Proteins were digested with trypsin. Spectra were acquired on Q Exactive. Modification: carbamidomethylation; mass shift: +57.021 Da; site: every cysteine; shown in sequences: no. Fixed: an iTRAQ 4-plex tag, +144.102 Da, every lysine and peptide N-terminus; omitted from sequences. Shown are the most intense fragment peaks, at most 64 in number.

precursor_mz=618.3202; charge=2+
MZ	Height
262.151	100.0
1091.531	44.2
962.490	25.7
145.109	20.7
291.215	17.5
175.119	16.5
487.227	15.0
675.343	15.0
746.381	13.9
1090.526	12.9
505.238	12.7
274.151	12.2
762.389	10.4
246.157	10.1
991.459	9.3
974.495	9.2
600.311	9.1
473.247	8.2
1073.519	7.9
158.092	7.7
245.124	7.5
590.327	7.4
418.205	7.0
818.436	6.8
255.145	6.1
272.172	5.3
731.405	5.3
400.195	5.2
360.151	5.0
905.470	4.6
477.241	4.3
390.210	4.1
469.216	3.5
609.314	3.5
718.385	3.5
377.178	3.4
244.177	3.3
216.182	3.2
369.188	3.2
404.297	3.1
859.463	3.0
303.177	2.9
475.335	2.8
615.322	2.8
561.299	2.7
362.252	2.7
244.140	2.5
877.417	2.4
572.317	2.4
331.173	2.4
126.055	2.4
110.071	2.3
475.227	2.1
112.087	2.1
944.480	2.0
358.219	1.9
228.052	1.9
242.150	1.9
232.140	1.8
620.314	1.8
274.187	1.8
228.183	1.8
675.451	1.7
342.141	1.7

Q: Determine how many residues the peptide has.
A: Residues: 11.

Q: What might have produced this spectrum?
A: {"EGSSIGAIDSR": "firm"}

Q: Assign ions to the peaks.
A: 112.087 (imm. R-NH3); 145.109 (tag ion); 158.092 (y1-NH3); 175.119 (y1); 242.150 (int IGA); 244.140 (y2-H2O); 245.124 (y2-NH3); 246.157 (a1); 262.151 (y2); 274.151 (b1); 303.177 (a2); 331.173 (b2); 360.151 (y3-NH3); 377.178 (y3); 390.210 (a3); 400.195 (b3-H2O); 418.205 (b3); 477.241 (a4); 487.227 (b4-H2O); 505.238 (b4); 561.299 (y5); 600.311 (b5-H2O); 609.314 (parent-H2O²⁺); 675.343 (b6); 718.385 (a7); 731.405 (y7); 746.381 (b7); 818.436 (y8); 859.463 (b8); 905.470 (y9); 944.480 (y10-H2O); 962.490 (y10); 974.495 (b9)

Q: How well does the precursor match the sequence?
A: m/z (calc) = 618.3210; error = -1.4 ppm.

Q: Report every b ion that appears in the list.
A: b1, b2, b3, b4, b6, b7, b8 and b9.